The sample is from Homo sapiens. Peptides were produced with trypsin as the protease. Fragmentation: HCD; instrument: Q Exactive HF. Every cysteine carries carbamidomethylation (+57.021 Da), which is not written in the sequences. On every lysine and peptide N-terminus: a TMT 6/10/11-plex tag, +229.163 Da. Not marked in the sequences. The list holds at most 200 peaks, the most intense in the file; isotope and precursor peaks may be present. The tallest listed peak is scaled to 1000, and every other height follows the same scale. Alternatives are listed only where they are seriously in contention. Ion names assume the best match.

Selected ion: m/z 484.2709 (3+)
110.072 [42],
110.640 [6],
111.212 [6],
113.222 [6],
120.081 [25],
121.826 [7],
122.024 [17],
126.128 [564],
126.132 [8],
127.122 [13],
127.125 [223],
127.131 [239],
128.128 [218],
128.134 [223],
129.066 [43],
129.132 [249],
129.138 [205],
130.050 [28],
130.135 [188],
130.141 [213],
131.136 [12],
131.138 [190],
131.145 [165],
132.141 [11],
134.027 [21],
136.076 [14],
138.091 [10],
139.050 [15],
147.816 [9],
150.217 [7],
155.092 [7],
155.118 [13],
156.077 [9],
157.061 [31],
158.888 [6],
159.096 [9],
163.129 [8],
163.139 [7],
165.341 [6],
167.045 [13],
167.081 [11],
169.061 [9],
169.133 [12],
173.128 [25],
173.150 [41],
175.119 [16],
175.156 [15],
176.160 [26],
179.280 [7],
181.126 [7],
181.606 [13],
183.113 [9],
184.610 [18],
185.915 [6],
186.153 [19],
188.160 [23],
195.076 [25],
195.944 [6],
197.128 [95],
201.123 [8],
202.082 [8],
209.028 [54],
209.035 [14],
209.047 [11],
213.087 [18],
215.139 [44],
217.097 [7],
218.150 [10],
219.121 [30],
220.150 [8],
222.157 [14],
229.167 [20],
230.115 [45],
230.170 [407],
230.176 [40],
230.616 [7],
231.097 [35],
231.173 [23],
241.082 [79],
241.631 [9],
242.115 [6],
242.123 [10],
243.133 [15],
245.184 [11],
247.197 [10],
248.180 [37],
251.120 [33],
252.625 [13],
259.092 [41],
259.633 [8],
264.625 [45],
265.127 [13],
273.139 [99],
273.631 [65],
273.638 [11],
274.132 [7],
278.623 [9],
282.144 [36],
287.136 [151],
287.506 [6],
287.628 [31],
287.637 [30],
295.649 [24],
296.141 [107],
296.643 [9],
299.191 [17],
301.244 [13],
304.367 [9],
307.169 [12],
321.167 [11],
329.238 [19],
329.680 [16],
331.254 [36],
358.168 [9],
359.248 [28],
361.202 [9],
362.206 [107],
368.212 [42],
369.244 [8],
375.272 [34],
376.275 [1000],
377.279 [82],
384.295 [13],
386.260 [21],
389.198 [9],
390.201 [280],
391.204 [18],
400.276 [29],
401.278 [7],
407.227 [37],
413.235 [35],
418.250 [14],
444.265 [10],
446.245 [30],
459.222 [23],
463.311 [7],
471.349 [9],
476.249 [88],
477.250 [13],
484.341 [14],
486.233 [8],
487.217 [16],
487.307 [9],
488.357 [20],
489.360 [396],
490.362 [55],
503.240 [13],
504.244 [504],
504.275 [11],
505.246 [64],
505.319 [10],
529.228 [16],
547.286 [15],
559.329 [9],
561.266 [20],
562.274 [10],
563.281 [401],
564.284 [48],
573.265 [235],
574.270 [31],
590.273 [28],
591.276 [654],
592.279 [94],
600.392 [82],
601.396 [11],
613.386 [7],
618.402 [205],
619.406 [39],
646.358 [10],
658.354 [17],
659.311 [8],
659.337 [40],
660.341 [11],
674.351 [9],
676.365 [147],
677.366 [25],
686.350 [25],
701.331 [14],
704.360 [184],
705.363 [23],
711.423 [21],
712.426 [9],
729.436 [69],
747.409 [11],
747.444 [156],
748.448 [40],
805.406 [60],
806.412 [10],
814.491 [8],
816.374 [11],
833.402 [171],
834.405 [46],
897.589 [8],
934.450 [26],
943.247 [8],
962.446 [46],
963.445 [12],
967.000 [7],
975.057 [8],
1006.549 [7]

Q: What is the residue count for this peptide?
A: Residues: 8.

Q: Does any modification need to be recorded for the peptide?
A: No reportable modification.

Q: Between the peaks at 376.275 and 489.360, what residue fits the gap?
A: The separation is 113.085, consistent with leucine or isoleucine (L/I) at residue mass 113.084.

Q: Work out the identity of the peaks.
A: 126.128 [reporter], 126.132 [reporter], 127.122 [reporter], 127.125 [reporter], 127.131 [reporter], 128.128 [reporter], 128.134 [reporter], 129.132 [reporter], 129.138 [reporter], 130.135 [reporter], 130.141 [reporter], 131.136 [reporter], 131.138 [reporter], 131.145 [reporter], 132.141 [reporter M+1], 173.128 [int(SL-CO)], 183.113 [int(SL-H2O)], 201.123 [int(SL)], 202.082 [int(NS)], 215.139 [int(LE-CO)], 230.170 [tag ion], 231.097 [int(EE-CO)], 241.082 [int(EE-H2O)], 243.133 [int(LE)], 245.184 [y2²⁺], 259.092 [int(EE)], 359.248 [y1-NH3], 362.206 [a1], 376.275 [y1], 377.279 [y1 M+1], 390.201 [b1], 391.204 [b1 M+1], 471.349 [y2-H2O], 476.249 [a2], 477.250 [a2 M+1], 486.233 [b2-H2O], 487.217 [b2-NH3], 489.360 [y2], 490.362 [y2 M+1], 504.244 [b2], 505.246 [b2 M+1], 563.281 [a3], 564.284 [a3 M+1], 573.265 [b3-H2O], 574.270 [b3-H2O M+1], 591.276 [b3], 592.279 [b3 M+1], 600.392 [y3-H2O], 601.396 [y3-H2O M+1], 618.402 [y3], 619.406 [y3 M+1], 676.365 [a4], 677.366 [a4 M+1], 686.350 [b4-H2O], 704.360 [b4], 705.363 [b4 M+1], 729.436 [y4-H2O], 747.444 [y4], 748.448 [y4 M+1], 805.406 [a5], 806.412 [a5 M+1], 816.374 [b5-NH3], 833.402 [b5], 834.405 [b5 M+1], 934.450 [a6], 962.446 [b6], 963.445 [b6 M+1]

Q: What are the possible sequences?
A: CNSLEEIK (99%)

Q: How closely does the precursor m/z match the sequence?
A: Taking 484.2707 as the calculated m/z, the error equals +0.4 ppm.

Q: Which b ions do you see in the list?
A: b1, b2, b3, b4, b5 and b6.

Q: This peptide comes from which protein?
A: Spectrin alpha chain, non-erythrocytic 1 (SPTAN1, Q13813), residues 2120 to 2127.